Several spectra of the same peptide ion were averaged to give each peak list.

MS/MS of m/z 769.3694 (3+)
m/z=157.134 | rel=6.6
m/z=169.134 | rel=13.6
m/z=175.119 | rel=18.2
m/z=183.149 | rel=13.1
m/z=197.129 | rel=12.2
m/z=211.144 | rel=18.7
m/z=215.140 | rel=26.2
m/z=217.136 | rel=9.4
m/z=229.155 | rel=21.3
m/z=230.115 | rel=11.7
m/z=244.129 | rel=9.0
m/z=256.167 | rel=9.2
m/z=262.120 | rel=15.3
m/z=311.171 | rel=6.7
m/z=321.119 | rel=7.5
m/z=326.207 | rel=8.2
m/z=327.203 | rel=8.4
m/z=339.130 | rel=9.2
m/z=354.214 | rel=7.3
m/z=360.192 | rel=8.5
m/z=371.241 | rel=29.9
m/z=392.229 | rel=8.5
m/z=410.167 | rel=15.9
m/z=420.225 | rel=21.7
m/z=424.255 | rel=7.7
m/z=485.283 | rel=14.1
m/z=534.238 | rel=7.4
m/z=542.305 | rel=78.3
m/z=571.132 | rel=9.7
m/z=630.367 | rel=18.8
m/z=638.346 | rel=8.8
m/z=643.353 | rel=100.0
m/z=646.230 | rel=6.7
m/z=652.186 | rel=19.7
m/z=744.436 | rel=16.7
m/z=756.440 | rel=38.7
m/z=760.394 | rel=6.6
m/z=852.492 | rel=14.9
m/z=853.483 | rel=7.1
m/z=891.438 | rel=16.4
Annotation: 175.12 is y1 +R, 371.24 is y3 +PV, 485.28 is y4 +N, 542.31 is y5 +G, 643.35 is y6 +T, 756.44 is y7 +L, 354.21 is y3-NH3, 339.13 is b4-H2O, 410.17 is b5-H2O, 169.13 is int(PV-CO), 197.13 is int(PV), 215.14 is int(LT), 311.17 is int(NPV)
Putative peptide: DGPSAGIAM(+15.99)C(+57.02)TALVSCLTGNPVR, high, 90%
Formula: C94H160N28O33S3 | Intensity explained: 54% | Backbone bonds with an ion: 6 of 22 | Protein match: Lon protease (lon, P0A9M0) | Location: 676-698 | Organism: Escherichia coli | Order not shown by the fragments: D1-C16, P21-V22

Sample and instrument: Sample source (organism): Escherichia coli. MS/MS fragmentation: HCD.